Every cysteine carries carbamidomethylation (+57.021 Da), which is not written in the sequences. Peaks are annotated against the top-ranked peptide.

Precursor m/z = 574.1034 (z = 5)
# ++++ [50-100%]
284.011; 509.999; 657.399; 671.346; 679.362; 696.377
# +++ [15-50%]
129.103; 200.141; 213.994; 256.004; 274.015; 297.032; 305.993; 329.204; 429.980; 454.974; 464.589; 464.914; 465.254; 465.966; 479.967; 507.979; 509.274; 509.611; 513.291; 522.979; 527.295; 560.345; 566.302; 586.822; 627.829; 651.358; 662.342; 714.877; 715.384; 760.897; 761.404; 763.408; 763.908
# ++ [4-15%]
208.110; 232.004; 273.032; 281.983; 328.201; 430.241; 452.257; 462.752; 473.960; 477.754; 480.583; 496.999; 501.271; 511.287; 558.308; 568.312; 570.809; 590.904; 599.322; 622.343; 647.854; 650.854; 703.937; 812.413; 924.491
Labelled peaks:
- 129.103: y1-H2O
- 329.204: y6^2
- 477.754: b11^2
- 509.274: y18^3
- 509.611: y18^3 isotope
- 527.295: b12^2
- 558.308: y12^2
- 560.345: y5
- 570.809: b13^2
- 586.822: y13^2
- 599.322: b14^2
- 622.343: y14^2
- 627.829: b15^2
- 650.854: y15^2
- 651.358: y15^2 isotope
- 657.399: y6
- 662.342: b16-H2O^2
- 671.346: b16^2
- 679.362: y16^2
- 714.877: y17^2
- 715.384: y17^2 isotope
- 763.408: y18^2
- 763.908: y18^2 isotope
- 812.413: b20^2
What it could be: {"SKKTGSPGGPGVSGGSPAGGAGGGSSGLPPSTKK": "90%"}
PTMs: none | Molecular formula: C119H200N38O44 | Intensity explained: 44% | Bond coverage: 14 of 33 | Protein's organism: Homo sapiens | Measured neutral mass: 2865.481 Da

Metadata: The sample derives from Homo sapiens. Fragmentation: HCD.